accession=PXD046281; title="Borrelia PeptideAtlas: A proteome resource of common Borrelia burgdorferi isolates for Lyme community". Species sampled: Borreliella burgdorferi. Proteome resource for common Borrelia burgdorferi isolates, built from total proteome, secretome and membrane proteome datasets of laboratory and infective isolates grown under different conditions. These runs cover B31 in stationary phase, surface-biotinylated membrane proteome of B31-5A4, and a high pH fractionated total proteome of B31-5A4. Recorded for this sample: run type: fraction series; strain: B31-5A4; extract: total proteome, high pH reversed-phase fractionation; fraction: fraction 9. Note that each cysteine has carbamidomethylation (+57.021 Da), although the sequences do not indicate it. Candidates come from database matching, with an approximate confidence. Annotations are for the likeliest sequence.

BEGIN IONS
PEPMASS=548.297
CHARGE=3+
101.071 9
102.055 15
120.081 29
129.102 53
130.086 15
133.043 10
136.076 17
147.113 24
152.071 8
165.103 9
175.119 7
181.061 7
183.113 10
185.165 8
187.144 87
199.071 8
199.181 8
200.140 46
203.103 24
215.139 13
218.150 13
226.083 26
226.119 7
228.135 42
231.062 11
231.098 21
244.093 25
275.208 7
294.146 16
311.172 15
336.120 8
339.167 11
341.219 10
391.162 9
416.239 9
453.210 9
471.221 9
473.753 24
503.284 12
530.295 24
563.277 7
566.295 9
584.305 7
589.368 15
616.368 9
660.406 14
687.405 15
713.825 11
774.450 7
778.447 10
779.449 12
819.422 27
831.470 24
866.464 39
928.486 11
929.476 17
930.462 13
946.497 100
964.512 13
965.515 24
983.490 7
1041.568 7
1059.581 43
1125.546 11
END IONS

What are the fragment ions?
147.113 = y1 +K, 275.208 = y2 +K, 589.368 = y5 +SNL, 660.406 = y6 +A, 774.450 = y7 +N, 831.470 = y8 +G, 416.239 = y8^2+, 946.497 = y9 +N[Deamidated], 473.753 = y9^2+, 1059.581 = y10 +L, 530.295 = y10^2+, 244.093 = b2 +EN, 471.221 = b4 +IN, 584.305 = b5 +I, 983.490 = b9, 129.102 = y1-18, 130.086 = y1-17, 928.486 = y9-18, 929.476 = y9-17, 1041.568 = y10-18, 226.083 = b2-18, 339.167 = b3-18, 453.210 = b4-18, 566.295 = b5-18, 102.055 = a1, 341.219 = internal INI

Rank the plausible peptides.
- ENINILN[Deamidated]GNASNLKK (confidence 99%)

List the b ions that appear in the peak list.
b2, b4, b5 and b9.

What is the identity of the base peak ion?
That peak, m/z 946.497, is y9: the last 9 residues (NGNASNLKK), charge 1+.

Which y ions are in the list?
y1, y2, y5, y6, y7, y8, y9 and y10.

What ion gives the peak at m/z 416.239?
m/z 416.239 is due to y8^2+, that is, the last 8 residues (GNASNLKK), charge 2+.